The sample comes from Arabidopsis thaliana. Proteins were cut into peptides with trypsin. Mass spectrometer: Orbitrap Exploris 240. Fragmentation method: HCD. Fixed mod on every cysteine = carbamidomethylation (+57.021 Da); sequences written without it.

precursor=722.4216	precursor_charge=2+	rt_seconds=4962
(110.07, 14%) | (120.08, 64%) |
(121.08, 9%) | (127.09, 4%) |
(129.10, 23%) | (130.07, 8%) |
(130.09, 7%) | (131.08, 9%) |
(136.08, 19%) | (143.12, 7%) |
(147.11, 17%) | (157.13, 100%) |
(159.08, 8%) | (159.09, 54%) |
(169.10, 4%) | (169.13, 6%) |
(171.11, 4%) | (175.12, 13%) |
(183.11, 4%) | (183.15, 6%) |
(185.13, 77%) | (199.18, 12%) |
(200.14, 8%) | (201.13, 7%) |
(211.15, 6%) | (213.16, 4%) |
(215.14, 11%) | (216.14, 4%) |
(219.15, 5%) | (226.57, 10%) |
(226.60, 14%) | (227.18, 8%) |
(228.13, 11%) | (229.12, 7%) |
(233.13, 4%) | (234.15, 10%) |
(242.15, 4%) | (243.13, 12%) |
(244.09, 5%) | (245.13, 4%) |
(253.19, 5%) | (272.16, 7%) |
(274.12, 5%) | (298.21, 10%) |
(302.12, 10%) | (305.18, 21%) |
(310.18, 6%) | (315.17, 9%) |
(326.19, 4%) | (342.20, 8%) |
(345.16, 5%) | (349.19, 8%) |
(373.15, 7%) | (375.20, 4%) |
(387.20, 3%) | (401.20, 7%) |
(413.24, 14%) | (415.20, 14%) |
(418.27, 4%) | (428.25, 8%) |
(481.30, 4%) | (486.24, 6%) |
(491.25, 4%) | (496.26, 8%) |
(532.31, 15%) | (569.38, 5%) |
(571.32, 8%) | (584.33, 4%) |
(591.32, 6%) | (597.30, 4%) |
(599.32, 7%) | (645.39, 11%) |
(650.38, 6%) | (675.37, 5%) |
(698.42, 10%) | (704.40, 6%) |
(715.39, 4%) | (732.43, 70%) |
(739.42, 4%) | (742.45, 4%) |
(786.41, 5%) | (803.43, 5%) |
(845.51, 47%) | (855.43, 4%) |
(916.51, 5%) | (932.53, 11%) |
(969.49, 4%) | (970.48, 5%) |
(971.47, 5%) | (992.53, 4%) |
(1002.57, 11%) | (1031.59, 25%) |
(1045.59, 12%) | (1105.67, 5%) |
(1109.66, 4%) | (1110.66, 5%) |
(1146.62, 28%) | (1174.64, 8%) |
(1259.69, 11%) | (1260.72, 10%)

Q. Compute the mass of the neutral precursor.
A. 1442.829 Da, found by subtracting 1.00728 from the m/z and multiplying the difference by 2.

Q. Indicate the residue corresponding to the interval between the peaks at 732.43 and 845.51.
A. A difference of 113.08 is observed; it matches leucine or isoleucine (L/I), residue mass 113.08.

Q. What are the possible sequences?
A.
1. ALLDWLSINIASK	99%

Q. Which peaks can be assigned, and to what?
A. {"y1 +K": 147.11, "y2 +S": 234.15, "y3 +A": 305.18, "y4 +I": 418.27, "y5 +N": 532.31, "y6 +I": 645.39, "y7 +S": 732.43, "y8 +L": 845.51, "y9 +W": 1031.59, "y10 +D": 1146.62, "y11 +L": 1259.69, "b2 +AL": 185.13, "b3 +L": 298.21, "b4 +D": 413.24, "b5 +W": 599.32, "y1-H2O": 129.10, "y1-NH3": 130.09, "y2-H2O": 216.14, "a2": 157.13, "a5": 571.32, "AS-CO internal": 131.08, "AS internal": 159.08, "LS-H2O internal": 183.11, "LL-CO internal": 199.18, "IN-CO internal": 200.14, "LS internal": 201.13, "LL internal": 227.18, "IN internal": 228.13, "LD internal": 229.12, "DW-CO internal": 274.12, "DW internal": 302.12, "SIN internal": 315.17, "LLD internal": 342.20, "WLS internal": 387.20, "LDW internal": 415.20, "LSIN internal": 428.25, "imm W": 159.09}

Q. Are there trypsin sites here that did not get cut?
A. It has none.

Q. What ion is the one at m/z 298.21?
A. At m/z 298.21: b3, corresponding to the first 3 residues (ALL), charge 1+.